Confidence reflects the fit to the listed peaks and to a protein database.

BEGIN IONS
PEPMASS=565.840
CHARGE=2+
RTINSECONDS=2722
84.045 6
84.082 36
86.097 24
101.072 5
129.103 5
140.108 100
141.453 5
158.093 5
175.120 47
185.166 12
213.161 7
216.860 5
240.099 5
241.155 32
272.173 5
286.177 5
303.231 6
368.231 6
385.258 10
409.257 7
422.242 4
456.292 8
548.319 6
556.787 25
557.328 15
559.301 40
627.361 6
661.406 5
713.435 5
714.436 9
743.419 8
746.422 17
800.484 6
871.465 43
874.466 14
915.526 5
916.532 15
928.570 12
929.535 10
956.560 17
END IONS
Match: K[Propionyl]ERLYPLR, 75%; alternatively [Propionyl]-KERLYPLR, 10%
From protein: Large ribosomal subunit protein uL29 (RPL35, P42766)
Location: 110-117
Fragment annotation, taking the likeliest candidate:
175.120: y1
86.097: imm. L/I
746.422: b5
956.560: b7
557.328: precursor-NH3^2+
928.570: a7
385.258: y3
409.257: y6^2+
368.231: y3-NH3
84.045: imm. E-H2O
548.319: y4
800.484: y6-NH3
286.177: a2
158.093: y1-NH3
661.406: y5
422.242: b6^2+

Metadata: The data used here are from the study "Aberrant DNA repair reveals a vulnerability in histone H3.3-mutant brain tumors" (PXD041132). The sample under study is from Homo sapiens. Sample details: strain: U2OS; material: cells (histone gel bands from total extract). The digestion used trypsin. Which instrument and fragmentation? Q Exactive HF and HCD.